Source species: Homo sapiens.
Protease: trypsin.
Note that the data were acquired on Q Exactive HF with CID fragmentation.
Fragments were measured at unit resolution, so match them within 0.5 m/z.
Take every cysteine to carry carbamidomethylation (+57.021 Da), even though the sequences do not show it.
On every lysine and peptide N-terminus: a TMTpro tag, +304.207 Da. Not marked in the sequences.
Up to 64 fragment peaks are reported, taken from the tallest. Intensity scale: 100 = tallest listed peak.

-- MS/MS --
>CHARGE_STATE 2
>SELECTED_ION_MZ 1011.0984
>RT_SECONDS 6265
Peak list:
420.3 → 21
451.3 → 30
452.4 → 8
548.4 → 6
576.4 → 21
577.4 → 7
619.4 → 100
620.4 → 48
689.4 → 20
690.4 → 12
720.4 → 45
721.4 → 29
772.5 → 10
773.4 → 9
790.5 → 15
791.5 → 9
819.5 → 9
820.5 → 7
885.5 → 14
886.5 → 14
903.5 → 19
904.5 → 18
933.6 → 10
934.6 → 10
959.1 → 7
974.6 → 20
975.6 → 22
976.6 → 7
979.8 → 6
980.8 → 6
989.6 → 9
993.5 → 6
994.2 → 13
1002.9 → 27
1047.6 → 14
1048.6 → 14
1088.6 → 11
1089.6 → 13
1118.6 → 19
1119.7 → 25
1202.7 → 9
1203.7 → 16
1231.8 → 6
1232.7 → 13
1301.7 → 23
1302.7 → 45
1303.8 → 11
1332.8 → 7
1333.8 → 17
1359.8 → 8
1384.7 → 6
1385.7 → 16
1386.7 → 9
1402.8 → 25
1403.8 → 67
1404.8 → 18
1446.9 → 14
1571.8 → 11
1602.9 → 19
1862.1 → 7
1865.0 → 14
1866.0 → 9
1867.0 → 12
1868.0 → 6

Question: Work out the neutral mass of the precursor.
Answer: 2020.182 Da, which is the difference m/z − 1.00728 multiplied by 2.

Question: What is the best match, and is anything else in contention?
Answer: DGVLTLANNVTPAK (99%)

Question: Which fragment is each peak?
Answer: b1 420.3 | y1 451.3 | y1+i 452.4 | a3 548.4 | b3 576.4 | b3+i 577.4 | y3 619.4 | y3+i 620.4 | b4 689.4 | b4+i 690.4 | y4 720.4 | b5-H2O 772.5 | b5 790.5 | b5+i 791.5 | y5 819.5 | b6-H2O 885.5 | b6-NH3 886.5 | b6 903.5 | y6 933.6 | b7 974.6 | y7 1047.6 | b8 1088.6 | y8 1118.6 | b9 1202.7 | y9 1231.8 | b10 1301.7 | y10 1332.8 | b11-H2O 1384.7 | b11-NH3 1385.7 | b11-NH3+i 1386.7 | b11 1402.8

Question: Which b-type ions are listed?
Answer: b1, b3, b4, b5, b6, b7, b8, b9, b10 and b11.